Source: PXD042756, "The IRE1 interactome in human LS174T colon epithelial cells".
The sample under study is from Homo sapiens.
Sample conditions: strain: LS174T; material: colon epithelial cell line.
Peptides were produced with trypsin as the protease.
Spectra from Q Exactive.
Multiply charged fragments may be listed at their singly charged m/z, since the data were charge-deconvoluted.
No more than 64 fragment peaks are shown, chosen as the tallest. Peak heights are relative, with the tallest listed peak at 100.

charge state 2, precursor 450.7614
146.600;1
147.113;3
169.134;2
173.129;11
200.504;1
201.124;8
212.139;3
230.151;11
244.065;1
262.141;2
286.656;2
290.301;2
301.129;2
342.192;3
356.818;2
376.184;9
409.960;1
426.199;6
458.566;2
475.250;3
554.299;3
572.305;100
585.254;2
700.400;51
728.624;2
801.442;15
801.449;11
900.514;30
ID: VTKPVGGDK (near certain)
Elemental formula: C39H69N11O13
Calculated monoisotopic mass: 899.5076 Da
Intensity explained: 89%
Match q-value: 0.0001
Protein: Large ribosomal subunit protein eL6 (RPL6, Q02878)
Location: 92-100
Organism: Homo sapiens
Measured neutral mass: 899.508 Da
Peptide ends: one end was not made by the enzyme
Stretches of unproven order: none
What each peak is: 147.113 -> y1, 173.129 -> a2, 201.124 -> b2, 212.139 -> int(TK-H2O), 230.151 -> int(TK), 262.141 -> y2, 286.656 -> y6 2+, 342.192 -> y7-NH3 2+, 376.184 -> y4, 426.199 -> int(PVGGD), 475.250 -> y5, 554.299 -> y6-H2O, 572.305 -> y6, 700.400 -> y7, 801.449 -> y8, 900.514 -> parent